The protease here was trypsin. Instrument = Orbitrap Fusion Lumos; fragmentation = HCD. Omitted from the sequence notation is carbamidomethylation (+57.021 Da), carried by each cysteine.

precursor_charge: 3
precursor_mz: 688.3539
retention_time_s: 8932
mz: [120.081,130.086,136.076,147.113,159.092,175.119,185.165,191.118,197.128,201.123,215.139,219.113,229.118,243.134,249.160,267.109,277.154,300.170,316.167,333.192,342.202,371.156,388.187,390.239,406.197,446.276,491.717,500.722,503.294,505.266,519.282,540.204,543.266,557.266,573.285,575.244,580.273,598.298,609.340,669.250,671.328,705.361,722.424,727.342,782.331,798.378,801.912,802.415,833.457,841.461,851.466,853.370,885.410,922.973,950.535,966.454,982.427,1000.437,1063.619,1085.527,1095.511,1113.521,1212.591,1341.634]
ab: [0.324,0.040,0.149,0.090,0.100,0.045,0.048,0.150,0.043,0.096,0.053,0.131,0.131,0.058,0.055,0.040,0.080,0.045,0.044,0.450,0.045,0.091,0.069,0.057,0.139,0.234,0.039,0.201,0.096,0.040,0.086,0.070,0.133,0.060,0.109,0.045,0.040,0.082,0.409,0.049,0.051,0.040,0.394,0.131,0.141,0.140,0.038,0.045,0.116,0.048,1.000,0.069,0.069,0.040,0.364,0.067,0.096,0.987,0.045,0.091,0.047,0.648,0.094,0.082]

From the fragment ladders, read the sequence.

The precursor sits at m/z 688.3539 with charge 3+, so the neutral mass is 2062.040 Da.

Reading the y ions from the C-terminus, with water plus a proton (19.018) as the start:
y1 147.113: +128.095 = K
y2 333.192: +186.079 = W
y3 446.276: +113.084 = L/I
y4 609.340: +163.064 = Y
y5 722.424: +113.084 = L/I
y6 851.466: +129.042 = E
y7 950.535: +99.069 = V
y8 1063.619: +113.084 = L/I
Step from the final y ion to the whole peptide (MH+): 999.43 = an unassigned stretch

b fragments, read from the N-terminus, starting with one proton (1.007):
b2 219.113: +218.106 = possibly A + F (order not shown)
b? 598.298: +379.185 = an unassigned stretch
b? 727.342: +129.044 = E
b? 798.378: +71.036 = A
b? 885.410: +87.032 = S
b? 1000.437: +115.027 = D
b? 1113.521: +113.084 = L/I
b? 1212.591: +99.070 = V
b? 1341.634: +129.043 = E

Together the steps give <gap 218.106><gap 379.185>EASDLVELYLWK, with each open stretch written as its mass. Mass does not tell L from I, so L stands for either.

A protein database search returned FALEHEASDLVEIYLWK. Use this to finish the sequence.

- FA: calculated 218.106, observed 218.106
- LEH: calculated 379.186, observed 379.185
Its calculated mass is 2062.041 Da, and the precursor gives 2062.040.

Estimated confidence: 99%
Ions assigned:
  851.466 y6
  1000.437 b9
  1113.521 b10
  333.192 y2
  609.340 y4
  722.424 y5
  950.535 y7
  120.081 F immonium
  446.276 y3
  500.722 b9^2
  191.118 a2
  136.076 Y immonium
  798.378 b7
  406.197 int(EIY)
  229.118 int(DL)
  727.342 b6
  219.113 b2
  833.457 y6-H2O
  159.092 W immonium
  982.427 b9-H2O
  201.123 int(DL-CO)
  1212.591 b11
  1085.527 a10
  147.113 y1
  519.282 int(EIYL)
  598.298 b5
  1341.634 b12
  277.154 int(IY)
  388.187 int(EIY-H2O)
  885.410 b8
  557.266 b10^2
  243.134 int(LE)
  390.239 int(IYL)
  249.160 int(IY-CO)
  215.139 int(LE-CO)
  1095.511 b10-H2O
  1063.619 y8
  300.170 int(LW)
  802.415 y13^2 13C
  342.202 int(LVE)
  316.167 y2-NH3
  267.109 int(EH)
  505.266 int(VEIY)
  922.973 y15^2
  130.086 y1-NH3
  491.717 b9-H2O^2
  801.912 y13^2